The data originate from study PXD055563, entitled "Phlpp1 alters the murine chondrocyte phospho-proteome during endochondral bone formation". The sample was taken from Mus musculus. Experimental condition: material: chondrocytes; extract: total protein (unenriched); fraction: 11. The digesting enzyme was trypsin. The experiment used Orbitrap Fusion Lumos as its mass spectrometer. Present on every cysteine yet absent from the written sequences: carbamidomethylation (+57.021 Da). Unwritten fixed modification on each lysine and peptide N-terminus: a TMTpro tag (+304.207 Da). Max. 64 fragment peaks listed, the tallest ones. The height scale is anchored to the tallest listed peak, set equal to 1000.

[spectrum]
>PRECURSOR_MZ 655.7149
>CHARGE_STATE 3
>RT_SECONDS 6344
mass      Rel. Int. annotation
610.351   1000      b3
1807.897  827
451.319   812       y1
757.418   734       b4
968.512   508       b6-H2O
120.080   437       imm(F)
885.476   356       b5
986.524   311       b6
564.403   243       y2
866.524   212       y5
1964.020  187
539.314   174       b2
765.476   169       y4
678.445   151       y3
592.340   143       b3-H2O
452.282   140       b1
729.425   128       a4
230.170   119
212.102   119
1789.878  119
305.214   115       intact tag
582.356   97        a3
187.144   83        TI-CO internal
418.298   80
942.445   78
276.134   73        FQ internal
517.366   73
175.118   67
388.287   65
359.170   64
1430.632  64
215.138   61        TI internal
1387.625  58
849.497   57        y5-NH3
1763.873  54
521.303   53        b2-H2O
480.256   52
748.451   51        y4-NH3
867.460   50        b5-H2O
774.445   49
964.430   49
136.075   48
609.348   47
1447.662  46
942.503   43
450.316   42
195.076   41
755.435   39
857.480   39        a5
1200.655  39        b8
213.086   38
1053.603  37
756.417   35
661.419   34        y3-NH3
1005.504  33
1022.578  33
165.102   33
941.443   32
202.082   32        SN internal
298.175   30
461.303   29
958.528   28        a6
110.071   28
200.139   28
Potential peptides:
#1 FSAFQTITSNIK	99%
Elemental formula: C78[13C]14H147N17[15N]4O25
Precursor mass error: +0.0 ppm
Share of listed intensity explained: 69%
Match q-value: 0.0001
Organism: Mus musculus
Neutral mass: 1964.123 Da
Order not shown by the fragments: none